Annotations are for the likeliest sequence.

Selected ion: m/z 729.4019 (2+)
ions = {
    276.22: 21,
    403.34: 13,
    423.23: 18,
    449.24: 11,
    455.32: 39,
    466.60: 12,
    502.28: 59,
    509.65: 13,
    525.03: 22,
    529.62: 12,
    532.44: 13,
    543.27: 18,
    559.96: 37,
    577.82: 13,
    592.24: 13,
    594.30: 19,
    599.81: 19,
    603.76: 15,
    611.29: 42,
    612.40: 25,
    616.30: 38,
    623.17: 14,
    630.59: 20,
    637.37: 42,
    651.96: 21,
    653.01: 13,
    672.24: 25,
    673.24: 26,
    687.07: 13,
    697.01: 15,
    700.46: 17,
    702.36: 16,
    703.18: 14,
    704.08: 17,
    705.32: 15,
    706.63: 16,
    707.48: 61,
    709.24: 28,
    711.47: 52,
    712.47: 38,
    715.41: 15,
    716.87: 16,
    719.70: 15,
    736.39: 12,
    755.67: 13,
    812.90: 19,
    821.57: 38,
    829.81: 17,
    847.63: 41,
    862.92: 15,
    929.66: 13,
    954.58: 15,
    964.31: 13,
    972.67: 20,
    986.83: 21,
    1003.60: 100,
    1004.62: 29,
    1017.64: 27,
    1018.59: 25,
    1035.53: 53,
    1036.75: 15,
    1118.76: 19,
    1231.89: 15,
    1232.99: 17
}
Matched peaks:
  276.22 y2 +QE
  423.23 y3 +F
  637.37 y5 +TI
  847.63 y7 +PI
  1018.59 y9 +GN
  611.29 b6
  821.57 b8 +PI
  594.30 b6-17
  1017.64 b10-18
Proposed sequence: LVINGNPITIFQE (50%); or something else (50%)
Observed mass: 1456.789 Da

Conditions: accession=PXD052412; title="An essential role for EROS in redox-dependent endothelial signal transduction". Species: Homo sapiens. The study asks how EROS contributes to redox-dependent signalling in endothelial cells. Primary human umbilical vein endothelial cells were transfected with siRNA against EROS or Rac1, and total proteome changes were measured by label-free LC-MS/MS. Experimental condition: strain: HUVEC; material: cells. Digestion of the proteins employed trypsin. How were the spectra acquired? On LTQ Orbitrap Elite, using CID. Fragments were measured at unit resolution, so match them within 0.5 m/z.